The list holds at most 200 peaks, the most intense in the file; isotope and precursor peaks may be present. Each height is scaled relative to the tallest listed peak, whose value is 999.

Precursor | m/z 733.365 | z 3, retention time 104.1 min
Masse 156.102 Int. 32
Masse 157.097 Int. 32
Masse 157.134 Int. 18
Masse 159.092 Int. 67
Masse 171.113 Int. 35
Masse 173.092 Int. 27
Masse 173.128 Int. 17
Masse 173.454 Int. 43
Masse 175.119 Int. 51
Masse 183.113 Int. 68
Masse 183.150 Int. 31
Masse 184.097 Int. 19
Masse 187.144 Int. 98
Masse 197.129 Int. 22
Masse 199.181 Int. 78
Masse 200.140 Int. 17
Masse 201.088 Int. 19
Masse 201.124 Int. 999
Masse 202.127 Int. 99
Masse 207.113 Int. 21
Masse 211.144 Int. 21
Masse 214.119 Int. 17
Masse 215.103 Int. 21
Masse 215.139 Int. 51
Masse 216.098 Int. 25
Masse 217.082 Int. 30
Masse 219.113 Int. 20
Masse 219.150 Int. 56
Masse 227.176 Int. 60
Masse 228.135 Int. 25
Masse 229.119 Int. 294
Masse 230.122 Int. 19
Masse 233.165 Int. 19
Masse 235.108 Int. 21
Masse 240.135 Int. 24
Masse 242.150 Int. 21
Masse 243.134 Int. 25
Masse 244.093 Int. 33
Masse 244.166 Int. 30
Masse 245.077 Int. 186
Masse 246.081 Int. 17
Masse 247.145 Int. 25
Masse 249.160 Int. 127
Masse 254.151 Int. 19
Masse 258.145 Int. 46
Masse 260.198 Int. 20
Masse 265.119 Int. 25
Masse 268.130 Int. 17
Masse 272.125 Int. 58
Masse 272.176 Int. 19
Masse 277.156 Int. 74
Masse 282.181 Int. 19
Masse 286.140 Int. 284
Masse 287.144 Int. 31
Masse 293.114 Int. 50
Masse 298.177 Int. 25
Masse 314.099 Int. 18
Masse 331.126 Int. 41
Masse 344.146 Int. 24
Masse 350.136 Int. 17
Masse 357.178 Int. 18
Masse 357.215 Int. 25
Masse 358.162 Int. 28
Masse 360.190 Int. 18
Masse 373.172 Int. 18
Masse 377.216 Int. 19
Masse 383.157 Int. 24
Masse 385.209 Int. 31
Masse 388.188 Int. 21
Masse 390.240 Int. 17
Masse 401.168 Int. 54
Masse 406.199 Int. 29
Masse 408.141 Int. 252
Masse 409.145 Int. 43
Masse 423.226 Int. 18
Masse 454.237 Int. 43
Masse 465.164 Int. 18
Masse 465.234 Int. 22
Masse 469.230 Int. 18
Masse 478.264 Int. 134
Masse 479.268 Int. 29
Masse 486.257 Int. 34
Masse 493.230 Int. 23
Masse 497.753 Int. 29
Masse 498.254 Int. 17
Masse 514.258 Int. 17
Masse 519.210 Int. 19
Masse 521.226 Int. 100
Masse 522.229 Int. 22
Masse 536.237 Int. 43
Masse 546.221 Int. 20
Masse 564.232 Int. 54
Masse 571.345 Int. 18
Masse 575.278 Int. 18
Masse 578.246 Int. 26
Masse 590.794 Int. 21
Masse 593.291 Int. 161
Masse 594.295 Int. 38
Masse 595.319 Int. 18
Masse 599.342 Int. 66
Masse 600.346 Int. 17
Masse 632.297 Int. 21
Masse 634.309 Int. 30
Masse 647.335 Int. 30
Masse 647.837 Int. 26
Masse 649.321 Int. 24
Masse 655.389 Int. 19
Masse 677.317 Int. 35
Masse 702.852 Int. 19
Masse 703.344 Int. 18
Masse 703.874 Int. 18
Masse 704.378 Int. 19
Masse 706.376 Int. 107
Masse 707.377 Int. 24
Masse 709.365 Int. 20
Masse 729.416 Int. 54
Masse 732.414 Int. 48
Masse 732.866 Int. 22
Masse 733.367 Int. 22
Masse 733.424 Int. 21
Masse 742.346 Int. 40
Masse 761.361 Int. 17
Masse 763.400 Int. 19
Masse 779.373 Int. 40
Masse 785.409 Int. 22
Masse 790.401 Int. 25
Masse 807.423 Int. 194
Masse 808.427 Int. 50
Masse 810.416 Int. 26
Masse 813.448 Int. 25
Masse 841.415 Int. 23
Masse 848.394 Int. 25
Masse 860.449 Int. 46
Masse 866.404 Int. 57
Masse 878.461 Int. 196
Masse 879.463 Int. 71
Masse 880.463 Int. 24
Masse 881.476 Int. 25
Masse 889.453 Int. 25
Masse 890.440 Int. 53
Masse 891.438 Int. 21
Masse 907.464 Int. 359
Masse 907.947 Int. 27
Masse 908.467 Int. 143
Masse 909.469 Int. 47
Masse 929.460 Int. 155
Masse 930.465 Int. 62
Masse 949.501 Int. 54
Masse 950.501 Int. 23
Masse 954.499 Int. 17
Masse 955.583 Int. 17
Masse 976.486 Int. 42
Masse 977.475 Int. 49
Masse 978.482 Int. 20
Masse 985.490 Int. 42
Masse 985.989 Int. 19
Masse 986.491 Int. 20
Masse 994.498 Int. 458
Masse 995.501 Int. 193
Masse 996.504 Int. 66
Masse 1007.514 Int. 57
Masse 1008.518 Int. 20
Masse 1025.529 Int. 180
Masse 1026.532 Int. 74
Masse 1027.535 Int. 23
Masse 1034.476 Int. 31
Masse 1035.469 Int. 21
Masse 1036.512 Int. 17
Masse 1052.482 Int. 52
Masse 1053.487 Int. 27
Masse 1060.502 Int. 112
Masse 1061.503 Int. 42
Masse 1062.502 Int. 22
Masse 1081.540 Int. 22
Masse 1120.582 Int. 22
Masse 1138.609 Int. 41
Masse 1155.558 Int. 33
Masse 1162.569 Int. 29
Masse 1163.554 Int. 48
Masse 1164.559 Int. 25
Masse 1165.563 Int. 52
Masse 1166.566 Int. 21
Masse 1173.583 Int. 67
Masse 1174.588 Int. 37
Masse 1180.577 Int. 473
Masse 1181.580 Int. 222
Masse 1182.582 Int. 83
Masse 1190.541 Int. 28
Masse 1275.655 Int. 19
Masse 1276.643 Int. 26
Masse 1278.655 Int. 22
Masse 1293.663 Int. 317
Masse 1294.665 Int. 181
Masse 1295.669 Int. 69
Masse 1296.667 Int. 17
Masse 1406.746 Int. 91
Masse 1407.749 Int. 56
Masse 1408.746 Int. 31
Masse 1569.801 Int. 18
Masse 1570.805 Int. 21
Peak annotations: 595.32 y(4) | 709.37 y(5) | 810.42 y(6) | 907.46 y(7) | 454.24 y(7)++ | 994.50 y(8) | 497.75 y(8)++ | 1180.58 y(9) | 590.79 y(9)++ | 1293.66 y(10) | 647.34 y(10)++ | 1406.75 y(11) | 703.87 y(11)++ | 1569.80 y(12) | 785.41 y(12)++ | 985.49 y(16)++ | 229.12 b(2) | 286.14 b(3) | 385.21 b(4) | 889.45 y(7)-H2O | 890.44 y(7)-NH3 | 976.49 y(8)-H2O | 977.48 y(8)-NH3 | 1162.57 y(9)-H2O | 1163.55 y(9)-NH3 | 1275.66 y(10)-H2O | 1276.64 y(10)-NH3 | 841.42 y(13)-NH3++ | 268.13 b(3)-H2O | 201.12 a(2) | 258.15 a(3) | 357.22 a(4) | 733.37 parent+++ | 157.10 GV internal | 171.11 LG internal | 199.18 IL-CO internal | 215.10 VD internal | 216.10 TN internal | 217.08 DE-CO internal | 227.18 IL internal | 245.08 DE internal | 249.16 YI-CO internal | 265.12 EY-CO internal | 272.13 GVD internal | 277.16 YI internal | 293.11 EY internal | 344.15 VDE internal | 388.19 EYI-H2O internal | 390.24 YIL internal | 401.17 GVDE internal | 406.20 EYI internal | 408.14 DEY internal | 521.23 DEYI internal | 761.36 PTNRYE internal | 159.09 imm(W) | 202.13 a(2) isotope | 230.12 b(2) isotope | 246.08 DE internal isotope | 287.14 b(3) isotope | 409.15 DEY internal isotope | 498.25 y(8)++ isotope | 522.23 DEYI internal isotope | 647.84 y(10)++ isotope | 704.38 y(11)++ isotope | 891.44 y(7)-NH3 isotope | 908.47 y(7) isotope | 909.47 y(7) 2nd isotope | 978.48 y(8)-NH3 isotope | 985.99 y(16)++ isotope | 986.49 y(16)++ 2nd isotope | 995.50 y(8) isotope | 996.50 y(8) 2nd isotope | 1164.56 y(9)-NH3 isotope | 1181.58 y(9) isotope | 1182.58 y(9) 2nd isotope | 1294.67 y(10) isotope | 1295.67 y(10) 2nd isotope | 1296.67 y(10) 3rd isotope | 1407.75 y(11) isotope | 1408.75 y(11) 2nd isotope | 1570.81 y(12) isotope
Interpretation: DLGVDEYILWSPTNRYEK, probability 99%
Elemental formula: C100H148N24O32
Intensity explained: 60%
Bonds covered: 12 of 17
Precursor neutral mass: 2197.073 Da
Order taken from the database: D1-L2, D5-E6, R15-K18
Further peaks fit a co-eluting peptide: KEEVLSQDMLFATLDTTTR, 3+, precursor 733.38. Ions: 175.12 y(1) | 377.22 y(3) | 478.26 y(4) | 486.26 b(4) | 593.29 y(5) | 599.34 b(5) | 706.38 y(6) | 807.42 y(7) | 878.46 y(8) | 929.46 b(8) | 1025.53 y(9) | 1060.50 b(9) | 1138.61 y(10) | 1173.58 b(10)

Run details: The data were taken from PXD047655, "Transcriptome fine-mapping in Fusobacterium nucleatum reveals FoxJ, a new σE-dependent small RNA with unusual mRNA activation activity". Taxon: Fusobacterium nucleatum subsp. nucleatum ATCC 23726. The sample: strain: ATCC 23726; material: cells; genome: NZ_CP028109.1. Protease for the digest: trypsin. Run on Orbitrap Fusion, fragmented with HCD.